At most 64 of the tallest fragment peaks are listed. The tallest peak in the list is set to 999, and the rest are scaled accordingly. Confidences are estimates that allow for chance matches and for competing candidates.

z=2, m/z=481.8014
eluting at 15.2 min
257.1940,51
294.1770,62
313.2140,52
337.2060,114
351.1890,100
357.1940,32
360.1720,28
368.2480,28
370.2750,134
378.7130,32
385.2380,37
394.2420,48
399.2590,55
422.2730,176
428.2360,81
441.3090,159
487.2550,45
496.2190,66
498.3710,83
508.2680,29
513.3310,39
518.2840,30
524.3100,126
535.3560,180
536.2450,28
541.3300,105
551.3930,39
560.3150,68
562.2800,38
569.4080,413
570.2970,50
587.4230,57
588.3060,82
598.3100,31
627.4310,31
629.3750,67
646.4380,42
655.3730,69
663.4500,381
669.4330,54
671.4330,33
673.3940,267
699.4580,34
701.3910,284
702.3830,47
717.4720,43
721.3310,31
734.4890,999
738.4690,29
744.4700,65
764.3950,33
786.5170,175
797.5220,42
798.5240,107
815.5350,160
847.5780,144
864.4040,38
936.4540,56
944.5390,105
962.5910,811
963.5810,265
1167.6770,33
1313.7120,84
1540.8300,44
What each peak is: 294.1770 y2 +KF, 422.2730 y3 +K, 535.3560 y4 +L, 663.4500 y5 +K, 734.4890 y6 +A, 847.5780 y7 +L, 428.2360 b4, 541.3300 b5 +L, 669.4330 b6 +K, 797.5220 b7 +K, 399.2590 b7^2+, 646.4380 y5-17, 717.4720 y6-17, 524.3100 b5-17, 513.3310 a5, 962.5910 prec, 370.2750 internal KLK, 441.3090 internal AKLK, 498.3710 internal KLKK, 963.5810 prec 13C
Possible sequences: {"DLAKLKKF": "75%", "DIAKIKKF": "25%"}
The sequence fits with Ile and with Leu.

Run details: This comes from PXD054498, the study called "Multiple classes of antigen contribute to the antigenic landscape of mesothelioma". Source organism: Homo sapiens. Conditions of this sample: material: pleural effusion cells; clinical group: epithelioid malignant pleural mesothelioma; extract: HLA class I peptides (W6/32 immunoprecipitation). Keep in mind that nobody digested this sample with a protease before measuring it. Instrument for these spectra: Bruker Daltonics timsTOF series.